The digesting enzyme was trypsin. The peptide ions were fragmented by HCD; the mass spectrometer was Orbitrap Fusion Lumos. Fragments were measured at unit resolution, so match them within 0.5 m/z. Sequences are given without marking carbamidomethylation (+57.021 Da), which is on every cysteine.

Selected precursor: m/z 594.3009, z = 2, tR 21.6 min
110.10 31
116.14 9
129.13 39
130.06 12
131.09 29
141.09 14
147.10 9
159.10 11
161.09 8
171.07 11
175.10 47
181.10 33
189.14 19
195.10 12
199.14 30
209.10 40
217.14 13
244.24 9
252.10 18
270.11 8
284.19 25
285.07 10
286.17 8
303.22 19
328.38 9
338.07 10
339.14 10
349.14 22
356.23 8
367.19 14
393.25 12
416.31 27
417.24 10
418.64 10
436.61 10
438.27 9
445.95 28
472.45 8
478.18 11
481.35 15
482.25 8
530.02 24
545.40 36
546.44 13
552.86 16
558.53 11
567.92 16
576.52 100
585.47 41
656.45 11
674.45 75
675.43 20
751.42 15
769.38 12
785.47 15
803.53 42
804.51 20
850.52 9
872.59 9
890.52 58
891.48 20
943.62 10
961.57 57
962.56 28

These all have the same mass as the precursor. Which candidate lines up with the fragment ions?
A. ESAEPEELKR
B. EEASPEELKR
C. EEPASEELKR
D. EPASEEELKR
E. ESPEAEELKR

EPASEEELKR, listed as D.

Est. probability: 99%
Annotation: 175.10 is y(1) | 303.22 is y(2) | 416.31 is y(3) | 545.40 is y(4) | 674.45 is y(5) | 803.53 is y(6) | 890.52 is y(7) | 445.95 is y(7)²⁺ | 961.57 is y(8) | 481.35 is y(8)²⁺ | 530.02 is y(9)²⁺ | 656.45 is y(5)-H2O | 785.47 is y(6)-H2O | 472.45 is y(8)-H2O²⁺ | 209.10 is b(2)-H2O | 367.19 is b(4)-H2O | 199.14 is a(2) | 270.11 is a(3) | 585.47 is precursor-H2O²⁺ | 417.24 is y(3) isotope | 546.44 is y(4) isotope | 675.43 is y(5) isotope | 804.51 is y(6) isotope | 891.48 is y(7) isotope | 962.56 is y(8) isotope